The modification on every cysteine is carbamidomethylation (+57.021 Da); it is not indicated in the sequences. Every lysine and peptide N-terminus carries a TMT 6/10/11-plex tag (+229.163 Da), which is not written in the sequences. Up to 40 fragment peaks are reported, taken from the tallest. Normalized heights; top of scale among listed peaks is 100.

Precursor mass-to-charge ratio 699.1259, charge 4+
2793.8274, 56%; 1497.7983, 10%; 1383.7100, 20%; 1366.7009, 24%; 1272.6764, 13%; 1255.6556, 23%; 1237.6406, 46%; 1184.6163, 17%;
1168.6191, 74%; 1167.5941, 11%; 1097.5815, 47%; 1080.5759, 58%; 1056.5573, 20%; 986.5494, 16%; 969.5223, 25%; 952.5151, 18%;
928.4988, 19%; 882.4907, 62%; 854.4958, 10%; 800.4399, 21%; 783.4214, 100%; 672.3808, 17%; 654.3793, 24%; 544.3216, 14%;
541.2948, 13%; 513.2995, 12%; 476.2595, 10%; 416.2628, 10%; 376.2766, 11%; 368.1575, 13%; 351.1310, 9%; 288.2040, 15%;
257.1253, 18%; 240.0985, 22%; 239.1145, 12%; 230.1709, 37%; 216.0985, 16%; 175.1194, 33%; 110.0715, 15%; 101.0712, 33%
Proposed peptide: SSHLEVSQASQLLQQQQQQQLR
Estimated probability: 99%
Monoisotopic mass: 2792.4732 Da
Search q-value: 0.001
Protein: Nuclear receptor corepressor 1 (NCOR1, O75376)
Location: 45-66
Neutral mass: 2792.474 Da
Order not fixed by the main ion series: S1-H3
What each peak is: 101.0712: immonium Q, 110.0715: immonium H, 175.1194: y1, 216.0985: internal SQ, 230.1709: cleaved tag, 257.1253: internal QQ, 288.2040: y2, 416.2628: y3, 476.2595: b7-H2O(2+), 513.2995: a3, 541.2948: b3, 544.3216: y4, 654.3793: b4, 672.3808: y5, 783.4214: b5, 800.4399: y6, 854.4958: a6, 882.4907: b6, 928.4988: y7, 969.5223: b7, 1056.5573: y8, 1097.5815: b8, 1167.5941: y9-NH3, 1168.6191: b9, 1184.6163: y9, 1237.6406: b10-H2O, 1255.6556: b10, 1383.7100: b11

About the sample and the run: Species sampled: Homo sapiens. Sample conditions: strain: iPSC line with NKX2-1 GFP and SFTPC tdTomato reporters; material: iPSC-derived alveolar epithelial type 2 cells; genotype: doxycycline-inducible KRAS G12D in AAVS1; extract: whole proteome; tmt mix: doxycycline vs vehicle. The digesting enzyme was trypsin. Spectra from Q Exactive HF-X. These are deconvoluted peaks, so an ion of higher charge, the precursor included, can appear at its 1+ m/z.